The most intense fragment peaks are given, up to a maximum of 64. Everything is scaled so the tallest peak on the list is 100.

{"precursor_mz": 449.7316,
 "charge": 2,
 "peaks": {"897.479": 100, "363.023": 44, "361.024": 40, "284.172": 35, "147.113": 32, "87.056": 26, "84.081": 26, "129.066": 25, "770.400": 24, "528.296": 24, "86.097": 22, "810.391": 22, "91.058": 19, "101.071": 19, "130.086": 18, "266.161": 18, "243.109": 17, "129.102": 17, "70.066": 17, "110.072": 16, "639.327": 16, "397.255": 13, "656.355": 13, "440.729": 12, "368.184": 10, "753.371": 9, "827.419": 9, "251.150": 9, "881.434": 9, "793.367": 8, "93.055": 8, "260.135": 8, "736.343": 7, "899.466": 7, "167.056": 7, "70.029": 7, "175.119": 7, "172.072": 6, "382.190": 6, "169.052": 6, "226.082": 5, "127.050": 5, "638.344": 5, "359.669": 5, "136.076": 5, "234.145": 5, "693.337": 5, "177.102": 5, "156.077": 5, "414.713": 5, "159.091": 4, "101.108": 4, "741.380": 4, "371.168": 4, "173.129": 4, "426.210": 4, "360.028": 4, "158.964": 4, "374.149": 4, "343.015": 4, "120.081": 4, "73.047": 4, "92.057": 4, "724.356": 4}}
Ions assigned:
284.172	y2
147.113	y1
87.056	immonium N
84.081	immonium K-NH3
129.066	b2
770.400	y6
528.296	y4
86.097	immonium L/I
810.391	y7-NH3
101.071	a2
130.086	y1-NH3
266.161	y2-H2O
243.109	b3
129.102	y1-H2O
110.072	immonium H
639.327	y5-NH3
397.255	y3
656.355	y5
440.729	p-H2O++
753.371	y6-NH3
827.419	y7
382.190	int MLH
226.082	b3-NH3
101.108	immonium K
371.168	b4
374.149	int NQM
Potential peptides: {"AGNQMLHK": "99%"}
Chemical formula: C37H63N13O11S | Calculated monoisotopic mass: 897.4491 Da | Intensity explained: 52% | Bonds covered: 7 of 7 | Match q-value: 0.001 | Protein match: ABC efflux transporter, FtsX-domain permease protein (NVIE_028560, A0A060HPR4) | Location: 224-231 | Termini: one end was not made by the enzyme | Order not shown by the fragments: none

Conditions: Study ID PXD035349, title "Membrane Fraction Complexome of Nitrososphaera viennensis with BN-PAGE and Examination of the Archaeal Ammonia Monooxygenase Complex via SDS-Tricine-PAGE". Organism(s): Nitrososphaera viennensis EN76. Sample details: strain: EN76; material: membrane fraction; medium: freshwater medium with ammonium chloride and pyruvate; setting: continuous bioreactor culture; extract: n-dodecyl-beta-D-maltoside solubilised membrane proteins, gel bands. For digestion, trypsin was used. The data come from Q Exactive HF. Processing: isotope clusters collapsed and converted to charge 1; other peaks left as measured.